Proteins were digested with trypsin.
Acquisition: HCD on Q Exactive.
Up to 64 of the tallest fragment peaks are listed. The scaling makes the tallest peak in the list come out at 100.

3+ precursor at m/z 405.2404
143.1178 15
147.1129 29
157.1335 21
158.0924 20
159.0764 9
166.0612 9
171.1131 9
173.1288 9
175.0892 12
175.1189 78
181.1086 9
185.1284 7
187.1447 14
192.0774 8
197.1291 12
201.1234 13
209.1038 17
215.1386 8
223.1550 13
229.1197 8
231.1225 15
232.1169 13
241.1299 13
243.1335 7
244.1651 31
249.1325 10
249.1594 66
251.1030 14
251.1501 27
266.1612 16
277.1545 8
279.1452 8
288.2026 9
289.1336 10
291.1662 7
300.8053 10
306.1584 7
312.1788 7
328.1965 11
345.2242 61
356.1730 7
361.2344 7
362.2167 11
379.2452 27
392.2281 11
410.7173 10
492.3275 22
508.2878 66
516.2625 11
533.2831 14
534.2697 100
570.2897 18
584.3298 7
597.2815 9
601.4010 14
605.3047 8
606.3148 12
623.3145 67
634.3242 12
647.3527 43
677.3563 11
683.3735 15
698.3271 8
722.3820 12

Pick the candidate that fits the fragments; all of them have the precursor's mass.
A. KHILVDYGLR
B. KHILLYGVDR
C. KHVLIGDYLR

Selected: A, KHILVDYGLR. The number of matched b and y ions is 9 for A, 5 for B and 4 for C.

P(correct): 99%
Fragment assignments: 175.1189 -> y1, 288.2026 -> y2, 345.2242 -> y3, 508.2878 -> y4, 623.3145 -> y5, 722.3820 -> y6, 266.1612 -> b2, 379.2452 -> b3, 492.3275 -> b4, 158.0924 -> y1-NH3, 328.1965 -> y3-NH3, 605.3047 -> y5-H2O, 249.1325 -> b2-NH3, 361.2344 -> b3-H2O, 362.2167 -> b3-NH3